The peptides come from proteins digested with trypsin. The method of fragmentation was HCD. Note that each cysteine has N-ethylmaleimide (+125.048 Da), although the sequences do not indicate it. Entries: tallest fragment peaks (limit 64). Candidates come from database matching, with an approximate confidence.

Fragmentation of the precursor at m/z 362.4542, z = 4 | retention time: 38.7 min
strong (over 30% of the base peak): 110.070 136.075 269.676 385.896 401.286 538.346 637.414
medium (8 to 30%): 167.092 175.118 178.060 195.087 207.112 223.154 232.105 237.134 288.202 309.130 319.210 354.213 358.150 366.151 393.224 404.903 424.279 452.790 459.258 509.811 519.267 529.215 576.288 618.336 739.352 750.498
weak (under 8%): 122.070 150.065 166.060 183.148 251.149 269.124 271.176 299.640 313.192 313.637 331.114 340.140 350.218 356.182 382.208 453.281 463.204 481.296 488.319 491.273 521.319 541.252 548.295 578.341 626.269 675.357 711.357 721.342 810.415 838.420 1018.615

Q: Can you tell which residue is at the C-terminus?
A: R, that is, arginine.

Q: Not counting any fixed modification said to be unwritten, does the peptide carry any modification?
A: No, none.

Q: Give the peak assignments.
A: {"175.118": "y1+ +R", "288.202": "y2+ +I", "401.286": "y3+ +I", "538.346": "y4+ +H", "269.676": "y4++", "637.414": "y5+ +V", "319.210": "y5++", "750.498": "y6+ +I", "424.279": "y7++ +P", "452.790": "y8++ +G", "481.296": "y9++ +G", "1018.615": "y10+ +G", "509.811": "y10++", "578.341": "y11++ +H", "385.896": "y11+++", "404.903": "y12+++ +G", "459.258": "y13+++ +Y", "271.176": "y2-NH3+", "521.319": "y4-NH3+", "207.112": "a2+", "167.092": "internal-GH-CO", "195.087": "internal-GH", "223.154": "internal-HI-CO", "237.134": "internal-VH", "251.149": "internal-HI", "269.124": "internal-GGGP", "309.130": "internal-GHGG", "350.218": "internal-IVH", "358.150": "internal-YGH", "110.070": "immonium H", "136.075": "immonium Y"}

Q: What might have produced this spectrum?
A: AYGHGGGPIVHIIR
Est. probability: 99%
Alternative assignments: none found

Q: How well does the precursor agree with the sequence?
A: The calculated m/z equals 362.4546; accordingly, the error equals -1.0 ppm.

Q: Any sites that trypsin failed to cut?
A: No.

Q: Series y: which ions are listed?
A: y1, y2, y3, y4, y5, y6, y7, y8, y9, y10, y11, y12 and y13.

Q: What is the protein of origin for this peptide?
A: Pentafunctional AROM polypeptide (RHTO0S_08e04588g, A0A061B2K6, Rhodotorula toruloides), residues 990 to 1003 (not unique: other genes encoding it, 2).